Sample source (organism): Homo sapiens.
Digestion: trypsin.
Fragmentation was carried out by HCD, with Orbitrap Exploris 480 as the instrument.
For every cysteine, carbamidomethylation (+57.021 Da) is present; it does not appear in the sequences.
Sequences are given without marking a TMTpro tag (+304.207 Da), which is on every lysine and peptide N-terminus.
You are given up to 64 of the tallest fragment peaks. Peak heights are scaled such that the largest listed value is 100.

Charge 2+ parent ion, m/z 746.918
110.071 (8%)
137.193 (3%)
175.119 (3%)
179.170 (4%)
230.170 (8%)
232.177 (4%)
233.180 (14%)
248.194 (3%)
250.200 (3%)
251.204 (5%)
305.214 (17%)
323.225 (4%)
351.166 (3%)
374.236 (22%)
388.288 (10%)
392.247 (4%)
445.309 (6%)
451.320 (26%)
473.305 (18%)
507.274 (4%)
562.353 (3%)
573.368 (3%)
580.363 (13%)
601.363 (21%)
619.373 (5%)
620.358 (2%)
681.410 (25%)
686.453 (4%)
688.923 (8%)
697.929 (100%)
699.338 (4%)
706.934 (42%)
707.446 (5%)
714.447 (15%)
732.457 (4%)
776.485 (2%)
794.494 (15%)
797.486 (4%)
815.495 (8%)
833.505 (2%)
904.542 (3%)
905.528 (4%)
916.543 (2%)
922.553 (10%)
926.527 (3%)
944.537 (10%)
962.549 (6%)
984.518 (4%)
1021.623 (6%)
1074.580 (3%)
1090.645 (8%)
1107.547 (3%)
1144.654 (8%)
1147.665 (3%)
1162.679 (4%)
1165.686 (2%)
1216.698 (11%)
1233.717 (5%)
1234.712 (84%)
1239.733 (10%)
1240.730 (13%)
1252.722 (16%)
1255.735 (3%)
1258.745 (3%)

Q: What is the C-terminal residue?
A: Residue: lysine (K).

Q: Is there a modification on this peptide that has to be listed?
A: Yes, report phosphorylation on S1.

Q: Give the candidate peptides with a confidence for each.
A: S[+79.9663]VQLTEK (good, 90%)

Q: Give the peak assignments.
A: 451.320 is y1, 580.363 is y2, 681.410 is y3, 794.494 is y4, 922.553 is y5, 1021.623 is y6, 699.338 is b3, 562.353 is y2-H2O, 776.485 is y4-H2O, 904.542 is y5-H2O, 905.528 is y5-NH3, 473.305 is b2-H3PO4, 601.363 is b3-H3PO4, 714.447 is b4-H3PO4, 815.495 is b5-H3PO4, 944.537 is b6-H3PO4, 697.929 is precursor-H3PO4²⁺, 305.214 is intact tag

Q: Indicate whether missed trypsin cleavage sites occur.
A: None present.